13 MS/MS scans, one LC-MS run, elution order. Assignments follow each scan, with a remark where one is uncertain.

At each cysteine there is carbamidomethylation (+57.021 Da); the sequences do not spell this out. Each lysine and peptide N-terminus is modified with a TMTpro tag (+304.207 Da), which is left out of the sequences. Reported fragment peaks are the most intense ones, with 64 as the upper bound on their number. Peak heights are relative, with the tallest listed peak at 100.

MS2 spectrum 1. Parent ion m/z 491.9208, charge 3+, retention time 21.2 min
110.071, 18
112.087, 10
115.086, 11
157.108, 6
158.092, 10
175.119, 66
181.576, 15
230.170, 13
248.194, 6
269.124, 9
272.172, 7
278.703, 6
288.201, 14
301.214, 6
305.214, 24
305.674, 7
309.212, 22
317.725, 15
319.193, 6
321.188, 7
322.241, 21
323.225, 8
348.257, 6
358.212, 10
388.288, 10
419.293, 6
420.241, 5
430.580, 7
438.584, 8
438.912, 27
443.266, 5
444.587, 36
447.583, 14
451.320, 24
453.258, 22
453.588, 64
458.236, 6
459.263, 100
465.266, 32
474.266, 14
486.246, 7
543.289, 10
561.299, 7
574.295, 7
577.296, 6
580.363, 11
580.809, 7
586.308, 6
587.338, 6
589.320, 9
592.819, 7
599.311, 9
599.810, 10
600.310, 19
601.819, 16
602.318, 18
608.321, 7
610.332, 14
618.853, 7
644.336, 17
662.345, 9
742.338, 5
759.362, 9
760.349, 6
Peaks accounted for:
175.119 → y1 +R
474.266 → y4 +GLE
309.212 → b2^2 +RR
157.108 → y1-H2O
158.092 → y1-NH3
543.289 → y5-H3PO4
644.336 → y6-H3PO4
759.362 → y7-H3PO4
458.236 → y8-H3PO4^2
358.212 → b3-NH3^2
577.296 → b7-NH3^2
459.263 → precursor-H3PO4^3
486.246 → precursor-NH3^3
112.087 → Imm-R-NH3
305.214 → cleaved tag
Top hit: RRDTS[+79.9663]GLER
Confidence: tentative
Other candidates: RRDT[+79.9663]SGLER (tentative)
The fragments leave the site open.
Protein: Pinin (Pnn, O35691)
Neutral mass: 1472.741 Da

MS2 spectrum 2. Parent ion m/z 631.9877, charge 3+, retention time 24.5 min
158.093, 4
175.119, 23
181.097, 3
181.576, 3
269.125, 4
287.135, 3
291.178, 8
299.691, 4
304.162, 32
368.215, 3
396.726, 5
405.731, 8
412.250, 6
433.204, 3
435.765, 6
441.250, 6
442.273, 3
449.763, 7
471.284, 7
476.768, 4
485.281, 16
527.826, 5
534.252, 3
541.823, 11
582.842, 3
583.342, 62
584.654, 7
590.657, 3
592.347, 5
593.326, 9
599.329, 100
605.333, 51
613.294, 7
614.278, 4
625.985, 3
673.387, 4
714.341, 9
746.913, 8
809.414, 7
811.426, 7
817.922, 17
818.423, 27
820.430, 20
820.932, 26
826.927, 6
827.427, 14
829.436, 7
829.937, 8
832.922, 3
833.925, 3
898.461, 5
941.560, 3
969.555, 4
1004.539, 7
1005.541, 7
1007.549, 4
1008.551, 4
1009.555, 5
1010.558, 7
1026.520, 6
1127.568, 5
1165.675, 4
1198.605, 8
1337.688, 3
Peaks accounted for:
175.119 → y1 +R
304.162 → y2 +E
433.204 → y3 +E
534.252 → y4 +T
442.273 → b1 +H
299.691 → b2^2 +R
449.763 → b6^2
969.555 → b7 +A
485.281 → b7^2
541.823 → b8^2 +L
158.093 → y1-NH3
287.135 → y2-NH3
613.294 → y5-H2O
614.278 → y5-NH3
714.341 → y6-H3PO4
827.427 → y7-H3PO4
898.461 → y8-H3PO4
1026.520 → y10-H3PO4
1127.568 → y11-H3PO4
1198.605 → y12-H3PO4
291.178 → b2-NH3^2
405.731 → b5-NH3^2
441.250 → b6-NH3^2
476.768 → b7-NH3^2
1165.675 → b9-H3PO4
583.342 → b9-H3PO4^2
746.913 → b12-H3PO4^2
941.560 → a7
599.329 → precursor-H3PO4^3
625.985 → precursor-H2O^3
Top hit: HRATGAALT[+79.9663]PTEER
Confidence: confident
Mods: phosphorylation on T9
Formula: C70[13C]7H130N23[15N]2O28P
Bonds covered: 9 of 13
Protein: Unconventional myosin-IXb (Myo9b, Q9QY06)
Neutral mass: 1892.941 Da

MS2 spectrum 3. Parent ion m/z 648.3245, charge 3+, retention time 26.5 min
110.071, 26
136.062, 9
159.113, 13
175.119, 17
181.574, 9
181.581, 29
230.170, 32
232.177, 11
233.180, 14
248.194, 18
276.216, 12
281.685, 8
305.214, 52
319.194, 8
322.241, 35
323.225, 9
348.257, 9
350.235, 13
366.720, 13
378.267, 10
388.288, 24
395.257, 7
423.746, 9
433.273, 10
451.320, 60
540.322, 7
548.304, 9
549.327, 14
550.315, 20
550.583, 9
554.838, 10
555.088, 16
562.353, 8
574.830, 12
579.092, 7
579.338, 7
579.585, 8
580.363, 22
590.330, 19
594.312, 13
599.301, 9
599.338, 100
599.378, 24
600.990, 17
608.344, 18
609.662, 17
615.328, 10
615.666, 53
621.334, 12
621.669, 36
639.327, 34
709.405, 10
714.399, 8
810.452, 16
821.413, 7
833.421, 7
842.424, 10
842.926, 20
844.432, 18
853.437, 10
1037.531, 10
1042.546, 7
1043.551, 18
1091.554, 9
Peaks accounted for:
451.320 → y1 +K
580.363 → y2 +E
709.405 → y3 +E
810.452 → y4 +T
281.685 → b2^2 +TR
562.353 → y2-H2O
366.720 → b4-H3PO4^2
378.267 → a1
615.666 → precursor-H3PO4^3
305.214 → cleaved tag
Top hit: TRTS[+79.9663]SSETEEK
Confidence: leaning
Other candidates: TRT[+79.9663]SSSETEEK (doubtful); T[+79.9663]RTSSSETEEK (doubtful)
The fragments leave the site open.
Protein: CD2-associated protein (Cd2ap, Q9JLQ0)
Neutral mass: 1941.952 Da

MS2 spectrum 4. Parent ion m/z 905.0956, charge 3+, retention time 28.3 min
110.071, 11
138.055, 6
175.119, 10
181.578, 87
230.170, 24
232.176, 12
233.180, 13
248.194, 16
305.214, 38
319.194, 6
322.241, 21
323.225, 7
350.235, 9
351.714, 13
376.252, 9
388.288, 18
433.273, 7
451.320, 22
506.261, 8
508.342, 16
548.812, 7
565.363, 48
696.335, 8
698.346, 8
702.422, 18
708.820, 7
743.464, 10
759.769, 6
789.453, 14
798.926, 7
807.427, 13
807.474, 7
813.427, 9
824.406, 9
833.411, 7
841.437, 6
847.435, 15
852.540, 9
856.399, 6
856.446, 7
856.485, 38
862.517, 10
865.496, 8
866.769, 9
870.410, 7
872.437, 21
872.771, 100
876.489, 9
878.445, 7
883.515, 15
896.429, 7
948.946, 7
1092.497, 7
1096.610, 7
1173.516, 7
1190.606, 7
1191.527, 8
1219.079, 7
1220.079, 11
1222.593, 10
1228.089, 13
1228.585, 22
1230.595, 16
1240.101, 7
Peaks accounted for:
451.320 → y1 +K
508.342 → y2 +G
565.363 → y3 +G
702.422 → y4 +H
351.714 → y4^2
789.453 → y5 +S
876.489 → y6 +S
852.540 → b2 +KD
1096.610 → b4 +ED
548.812 → b4^2
698.346 → b7-H3PO4^2
870.410 → b10-H3PO4^2
872.437 → precursor-H3PO4^3
110.071 → Imm-H
305.214 → cleaved tag
Top hit: KDEDS[+79.9663]DDESQSSHGGK
Confidence: fairly confident
Mods: phosphorylation on S5
Formula: C89[13C]21H177N24[15N]6O46P
Bonds covered: 8 of 15
Protein: E3 UFM1-protein ligase 1 (Ufl1, Q8CCJ3)
Neutral mass: 2712.265 Da

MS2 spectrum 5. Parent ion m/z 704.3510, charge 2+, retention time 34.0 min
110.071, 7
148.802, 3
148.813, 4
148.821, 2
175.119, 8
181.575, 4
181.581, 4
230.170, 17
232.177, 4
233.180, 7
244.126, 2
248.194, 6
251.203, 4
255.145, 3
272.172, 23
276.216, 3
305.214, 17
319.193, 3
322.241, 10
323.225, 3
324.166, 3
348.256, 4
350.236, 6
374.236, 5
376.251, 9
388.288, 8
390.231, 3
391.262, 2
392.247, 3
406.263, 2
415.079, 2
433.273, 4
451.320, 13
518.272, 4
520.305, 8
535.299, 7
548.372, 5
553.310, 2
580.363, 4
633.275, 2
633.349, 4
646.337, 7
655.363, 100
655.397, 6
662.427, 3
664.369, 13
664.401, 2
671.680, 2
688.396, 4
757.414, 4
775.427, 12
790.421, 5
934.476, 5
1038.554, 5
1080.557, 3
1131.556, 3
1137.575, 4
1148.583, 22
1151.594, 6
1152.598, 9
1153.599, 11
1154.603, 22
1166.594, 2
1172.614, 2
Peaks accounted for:
175.119 → y1 +R
272.172 → y2 +P
633.275 → y5 +PPS[+79.9663]
376.251 → b1 +A
433.273 → b2 +G
520.305 → b3 +S
688.396 → b5 +PA
775.427 → b6 +S
255.145 → y2-NH3
535.299 → y5-H3PO4
790.421 → y8-H3PO4
934.476 → y10-H3PO4
757.414 → b6-H2O
1038.554 → b9-H3PO4
348.256 → a1
655.363 → precursor-H3PO4^2
305.214 → cleaved tag
Top hit: AGSPASPPS[+79.9663]PR
Confidence: confident
Mods: phosphorylation on S9
Formula: C51[13C]7H96N15[15N]2O21P
Bonds covered: 7 of 10
Protein: U7 snRNA-associated Sm-like protein LSm11 (Lsm11, Q8BUV6)
Neutral mass: 1406.687 Da

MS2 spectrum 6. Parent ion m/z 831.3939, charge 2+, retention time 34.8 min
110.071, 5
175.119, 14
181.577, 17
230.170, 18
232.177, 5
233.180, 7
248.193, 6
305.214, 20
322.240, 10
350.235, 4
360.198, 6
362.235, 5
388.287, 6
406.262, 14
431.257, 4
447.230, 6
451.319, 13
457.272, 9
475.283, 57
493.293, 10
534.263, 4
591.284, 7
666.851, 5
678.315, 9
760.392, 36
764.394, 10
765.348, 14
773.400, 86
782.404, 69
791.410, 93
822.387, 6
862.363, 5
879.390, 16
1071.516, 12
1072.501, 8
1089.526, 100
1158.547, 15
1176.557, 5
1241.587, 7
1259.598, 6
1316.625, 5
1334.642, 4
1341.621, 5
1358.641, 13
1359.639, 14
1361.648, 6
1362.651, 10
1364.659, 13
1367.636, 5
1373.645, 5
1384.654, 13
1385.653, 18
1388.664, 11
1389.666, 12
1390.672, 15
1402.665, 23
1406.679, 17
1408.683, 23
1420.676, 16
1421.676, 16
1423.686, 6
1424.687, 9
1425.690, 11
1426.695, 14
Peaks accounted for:
175.119 → y1 +R
360.198 → y3 +QG
447.230 → y4 +S
534.263 → y5 +S
591.284 → y6 +G
678.315 → y7 +S
765.348 → y8 +S
879.390 → y9 +N
1089.526 → y11 +PL
406.262 → b1 +T
862.363 → y9-NH3
1072.501 → y11-NH3
1158.547 → y12-H3PO4
475.283 → b2-H3PO4
782.404 → precursor-H3PO4^2
822.387 → precursor-H2O^2
305.214 → cleaved tag
Top hit: TS[+79.9663]PLNSSGSSQGR
Confidence: confident
Mods: phosphorylation on S2
Formula: C57[13C]7H110N19[15N]2O28P
Bonds covered: 10 of 12
Protein: Poly(A) polymerase alpha (Papola, Q61183)
Neutral mass: 1660.773 Da

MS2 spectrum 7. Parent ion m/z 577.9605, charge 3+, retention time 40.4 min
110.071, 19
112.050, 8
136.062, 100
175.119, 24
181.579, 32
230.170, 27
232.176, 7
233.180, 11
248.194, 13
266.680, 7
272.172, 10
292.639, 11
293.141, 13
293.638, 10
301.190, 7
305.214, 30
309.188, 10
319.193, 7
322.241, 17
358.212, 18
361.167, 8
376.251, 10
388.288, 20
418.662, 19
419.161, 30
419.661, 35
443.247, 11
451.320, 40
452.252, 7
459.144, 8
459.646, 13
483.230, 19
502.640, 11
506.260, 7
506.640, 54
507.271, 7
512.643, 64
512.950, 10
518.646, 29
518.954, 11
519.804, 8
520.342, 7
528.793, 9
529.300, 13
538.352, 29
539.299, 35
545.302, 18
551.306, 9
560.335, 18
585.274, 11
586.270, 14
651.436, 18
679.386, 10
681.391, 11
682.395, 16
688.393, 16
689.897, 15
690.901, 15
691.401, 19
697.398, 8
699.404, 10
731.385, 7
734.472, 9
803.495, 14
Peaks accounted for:
451.320 → y1 +K
538.352 → y2 +S
651.436 → y3 +L
376.251 → b1 +A
266.680 → b2^2 +R
520.342 → y2-H2O
734.472 → y4-H3PO4
301.190 → b3-H3PO4^2
358.212 → b4-H3PO4^2
545.302 → precursor-H3PO4^3
305.214 → cleaved tag
Top hit: ARS[+79.9663]NST[+79.9663]LSK
Confidence: tentative
Other candidates: ARS[+79.9663]NS[+79.9663]TLSK (doubtful)
The fragments leave the site open.
Protein: Potassium voltage-gated channel subfamily A member 3 (Kcna3, P16390)
Neutral mass: 1730.860 Da

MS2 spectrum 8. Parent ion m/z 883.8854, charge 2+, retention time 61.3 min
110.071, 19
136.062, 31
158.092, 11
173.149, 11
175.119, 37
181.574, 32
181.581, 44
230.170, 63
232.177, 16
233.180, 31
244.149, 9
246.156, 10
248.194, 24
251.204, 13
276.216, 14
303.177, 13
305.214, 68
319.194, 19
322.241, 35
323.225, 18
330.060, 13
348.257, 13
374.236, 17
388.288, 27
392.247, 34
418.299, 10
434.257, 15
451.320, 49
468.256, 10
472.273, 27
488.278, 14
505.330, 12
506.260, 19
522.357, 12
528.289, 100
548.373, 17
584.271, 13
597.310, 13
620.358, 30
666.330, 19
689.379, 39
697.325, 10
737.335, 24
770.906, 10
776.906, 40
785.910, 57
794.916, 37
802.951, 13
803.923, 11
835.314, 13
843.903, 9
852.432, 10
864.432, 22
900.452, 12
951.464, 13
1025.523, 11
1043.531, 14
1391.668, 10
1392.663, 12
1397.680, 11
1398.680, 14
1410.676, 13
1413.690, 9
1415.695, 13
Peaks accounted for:
175.119 → y1 +R
246.156 → y2 +A
303.177 → y3 +G
528.289 → y6 +PGA
392.247 → b1 +S
505.330 → b2 +L
620.358 → b3 +D
158.092 → y1-NH3
597.310 → y7-H3PO4
689.379 → b4-H3PO4
305.214 → cleaved tag
Top hit: SLDS[+79.9663]PTSS[+79.9663]PGAGAR
Confidence: fairly confident
Mods: phosphorylation on S4 and phosphorylation on S8
Formula: C60[13C]7H114N18[15N]2O31P2
Bonds covered: 7 of 13
Protein: GEM-interacting protein (Gmip, Q6PGG2)
Neutral mass: 1765.756 Da

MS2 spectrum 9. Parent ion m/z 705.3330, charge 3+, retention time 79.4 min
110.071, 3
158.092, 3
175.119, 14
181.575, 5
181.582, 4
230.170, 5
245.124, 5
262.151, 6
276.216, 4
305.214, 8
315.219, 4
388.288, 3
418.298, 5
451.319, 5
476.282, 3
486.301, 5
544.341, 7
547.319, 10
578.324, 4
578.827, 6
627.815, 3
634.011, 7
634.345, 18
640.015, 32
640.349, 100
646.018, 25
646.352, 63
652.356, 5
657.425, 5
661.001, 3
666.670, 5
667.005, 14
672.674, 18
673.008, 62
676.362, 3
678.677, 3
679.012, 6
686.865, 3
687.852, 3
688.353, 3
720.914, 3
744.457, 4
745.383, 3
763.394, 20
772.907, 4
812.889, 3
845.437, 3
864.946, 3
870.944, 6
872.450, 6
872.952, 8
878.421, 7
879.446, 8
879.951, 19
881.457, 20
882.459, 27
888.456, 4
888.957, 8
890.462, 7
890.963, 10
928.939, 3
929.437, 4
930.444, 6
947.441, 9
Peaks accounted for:
175.119 → y1 +R
262.151 → y2 +S
476.282 → y4 +TI
547.319 → y5 +A
676.362 → y6 +E
763.394 → y7 +S
878.421 → y8 +D
418.298 → b1 +L
158.092 → y1-NH3
245.124 → y2-NH3
745.383 → y7-H2O
947.441 → y9-H3PO4
687.852 → y13-H3PO4^2
544.341 → b3-H3PO4
657.425 → b4-H3PO4
744.457 → b5-H3PO4
486.301 → b7-H3PO4^2
672.674 → precursor-H3PO4^3
305.214 → cleaved tag
688.353 → y13-H3PO4^2 iso1
Top hit: LGS[+79.9663]LSARS[+79.9663]DSEATISR
Confidence: fairly confident
Mods: phosphorylation on S3 and phosphorylation on S8
Formula: C74[13C]7H143N23[15N]2O36P2
Bonds covered: 8 of 15
Protein: Centrosomal protein of 170 kDa (Cep170, Q6A065)
Neutral mass: 2112.977 Da

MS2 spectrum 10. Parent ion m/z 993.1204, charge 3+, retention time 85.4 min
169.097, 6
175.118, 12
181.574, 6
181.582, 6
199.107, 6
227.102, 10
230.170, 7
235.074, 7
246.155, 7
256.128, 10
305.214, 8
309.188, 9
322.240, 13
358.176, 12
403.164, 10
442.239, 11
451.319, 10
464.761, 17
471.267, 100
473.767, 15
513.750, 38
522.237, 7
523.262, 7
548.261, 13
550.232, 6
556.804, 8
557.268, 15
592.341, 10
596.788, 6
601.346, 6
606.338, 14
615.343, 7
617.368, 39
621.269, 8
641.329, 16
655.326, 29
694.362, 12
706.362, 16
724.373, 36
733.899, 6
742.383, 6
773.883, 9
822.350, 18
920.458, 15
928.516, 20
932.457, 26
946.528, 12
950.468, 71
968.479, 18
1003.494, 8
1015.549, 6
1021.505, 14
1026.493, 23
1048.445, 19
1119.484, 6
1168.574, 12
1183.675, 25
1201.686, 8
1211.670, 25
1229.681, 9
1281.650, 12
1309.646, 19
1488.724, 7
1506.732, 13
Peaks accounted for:
175.118 → y1 +R
246.155 → y2 +A
471.267 → y5 +PGA
822.350 → y8 +PSS[+79.9663]
1048.445 → y10 +PE
1119.484 → y11 +A
358.176 → b3^2 +SRS[+79.9663]
1026.493 → b6 +PVD
513.750 → b6^2
557.268 → b7^2 +S
1309.646 → b9 +PV
655.326 → b9^2
724.373 → y8-H3PO4
403.164 → y8-NH3^2
950.468 → y10-H3PO4
1021.505 → y11-H3PO4
1168.574 → y12-H3PO4
617.368 → b3-H3PO4
309.188 → b3-H3PO4^2
928.516 → b6-H3PO4
464.761 → b6-H3PO4^2
1015.549 → b7-H3PO4
548.261 → b7-H2O^2
556.804 → b8-H3PO4^2
596.788 → b8-H2O^2
1211.670 → b9-H3PO4
606.338 → b9-H3PO4^2
733.899 → b12-H3PO4^2
773.883 → b12-H2O^2
1281.650 → a9
169.097 → internal PA
199.107 → internal PE-CO
227.102 → internal PE
235.074 → internal SM[+15.9949]
256.128 → internal PAS
550.232 → internal PASM[+15.9949]F
621.269 → internal PASM[+15.9949]FA
305.214 → cleaved tag
Top hit: SRS[+79.9663]PVDSPVPASM[+15.9949]FAPEPSS[+79.9663]PGAAR
Confidence: leaning
Other candidates: S[+79.9663]RSPVDSPVPASM[+15.9949]FAPEPSS[+79.9663]PGAAR (doubtful); SRS[+79.9663]PVDSPVPASM[+15.9949]FAPEPS[+79.9663]SPGAAR (doubtful)
The fragments leave the site open.
Protein: GTP-binding protein 1 (Gtpbp1, O08582)
Neutral mass: 2976.339 Da

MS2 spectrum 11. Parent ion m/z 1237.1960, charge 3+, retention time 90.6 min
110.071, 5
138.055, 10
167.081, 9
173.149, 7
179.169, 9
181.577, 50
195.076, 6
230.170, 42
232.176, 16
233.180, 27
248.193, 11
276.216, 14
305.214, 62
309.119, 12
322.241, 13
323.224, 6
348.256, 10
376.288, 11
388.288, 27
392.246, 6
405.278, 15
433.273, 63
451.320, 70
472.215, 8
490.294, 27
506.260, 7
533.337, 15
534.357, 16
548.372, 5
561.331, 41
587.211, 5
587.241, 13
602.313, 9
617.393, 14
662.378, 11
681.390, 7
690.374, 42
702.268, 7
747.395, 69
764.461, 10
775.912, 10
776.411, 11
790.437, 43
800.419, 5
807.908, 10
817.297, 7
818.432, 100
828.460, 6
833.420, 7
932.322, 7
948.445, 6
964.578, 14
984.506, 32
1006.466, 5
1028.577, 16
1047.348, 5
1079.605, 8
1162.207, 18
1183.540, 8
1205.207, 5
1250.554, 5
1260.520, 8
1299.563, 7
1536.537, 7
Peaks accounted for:
451.320 → y1 +K
433.273 → b1 +Q
490.294 → b2 +G
561.331 → b3 +A
690.374 → b4 +E
747.395 → b5 +G
818.432 → b6 +A
534.357 → y2-CH4SO
681.390 → y3-CH4SO
828.460 → y4-CH4SO
1028.577 → y6-CH4SO
800.419 → b6-H2O
984.506 → b8-H3PO4
1260.520 → b21-H3PO4^2
405.278 → a1
533.337 → a3
662.378 → a4
790.437 → a6
472.215 → internal DERA
305.214 → cleaved tag
Top hit: QGAEGAPS[+79.9663]PNYDDDDDERADDSLFM[+15.9949]M[+15.9949]K
Confidence: fairly confident
Mods: phosphorylation on S8, oxidation on M25 and oxidation on M26
Formula: C138[13C]14H232N35[15N]4O62PS2
Bonds covered: 7 of 26
Protein: E3 ubiquitin-protein ligase CBL (Cbl, P22682)
Neutral mass: 3708.566 Da

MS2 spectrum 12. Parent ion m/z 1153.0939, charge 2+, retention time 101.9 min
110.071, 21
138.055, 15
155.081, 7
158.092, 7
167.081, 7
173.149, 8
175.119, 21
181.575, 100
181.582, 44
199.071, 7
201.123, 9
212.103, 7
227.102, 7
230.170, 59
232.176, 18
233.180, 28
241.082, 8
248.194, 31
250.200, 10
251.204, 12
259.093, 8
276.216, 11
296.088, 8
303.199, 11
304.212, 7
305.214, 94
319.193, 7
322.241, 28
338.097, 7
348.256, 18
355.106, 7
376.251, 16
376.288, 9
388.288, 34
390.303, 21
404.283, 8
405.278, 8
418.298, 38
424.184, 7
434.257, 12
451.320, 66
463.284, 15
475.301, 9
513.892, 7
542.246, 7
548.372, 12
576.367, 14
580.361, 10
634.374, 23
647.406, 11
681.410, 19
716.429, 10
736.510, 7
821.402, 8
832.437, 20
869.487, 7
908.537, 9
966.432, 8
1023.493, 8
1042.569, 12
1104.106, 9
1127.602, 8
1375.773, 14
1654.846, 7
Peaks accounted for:
451.320 → y1 +K
580.361 → y2 +E
681.410 → y3 +T
908.537 → y5 +NL
1375.773 → y9
418.298 → b1 +L
634.374 → b3 +TD
832.437 → b5-H3PO4
1042.569 → b7-H3PO4
390.303 → a1
1104.106 → precursor-H3PO4^2
305.214 → cleaved tag
Top hit: LTDES[+79.9663]PIQENLTEK
Confidence: confident
Mods: phosphorylation on S5
Formula: C84[13C]14H164N19[15N]4O37P
Bonds covered: 7 of 13
Protein: Telomere-associated protein RIF1 (Rif1, Q6PR54)
Neutral mass: 2304.173 Da

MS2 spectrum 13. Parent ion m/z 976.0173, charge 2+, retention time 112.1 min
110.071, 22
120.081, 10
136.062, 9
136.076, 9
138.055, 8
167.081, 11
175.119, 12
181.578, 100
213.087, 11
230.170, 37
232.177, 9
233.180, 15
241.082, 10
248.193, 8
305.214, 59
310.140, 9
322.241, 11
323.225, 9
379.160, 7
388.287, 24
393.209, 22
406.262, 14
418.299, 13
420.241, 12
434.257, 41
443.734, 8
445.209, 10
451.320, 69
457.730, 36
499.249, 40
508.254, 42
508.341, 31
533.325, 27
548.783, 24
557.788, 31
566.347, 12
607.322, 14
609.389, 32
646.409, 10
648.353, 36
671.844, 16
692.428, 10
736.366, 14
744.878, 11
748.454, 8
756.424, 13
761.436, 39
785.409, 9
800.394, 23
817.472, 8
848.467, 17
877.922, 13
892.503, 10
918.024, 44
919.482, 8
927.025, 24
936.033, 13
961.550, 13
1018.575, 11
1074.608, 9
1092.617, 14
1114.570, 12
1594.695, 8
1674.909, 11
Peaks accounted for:
451.320 → y1 +K
566.347 → y2 +D
434.257 → b1 +E
533.325 → b2 +V
646.409 → b3 +L
761.436 → b4 +D
848.467 → b5 +S
961.550 → b6 +L
1018.575 → b7 +G
748.454 → y4-H3PO4
892.503 → y6-H3PO4
1092.617 → y8-H3PO4
406.262 → a1
927.025 → precursor-H3PO4^2
305.214 → cleaved tag
Top hit: EVLDSLGSS[+79.9663]LDK
Confidence: leaning
Other candidates: EVLDSLGS[+79.9663]SLDK (doubtful)
The fragments leave the site open.
Protein: Nuclear receptor coactivator 7 (Ncoa7, Q6DFV7)
Neutral mass: 1950.020 Da

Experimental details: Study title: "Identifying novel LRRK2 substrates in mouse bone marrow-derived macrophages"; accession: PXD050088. The sample was sourced from Mus musculus. Sample details: material: bone marrow-derived macrophages. Peptides were produced with trypsin as the protease. Data were collected with HCD fragmentation on Orbitrap Eclipse.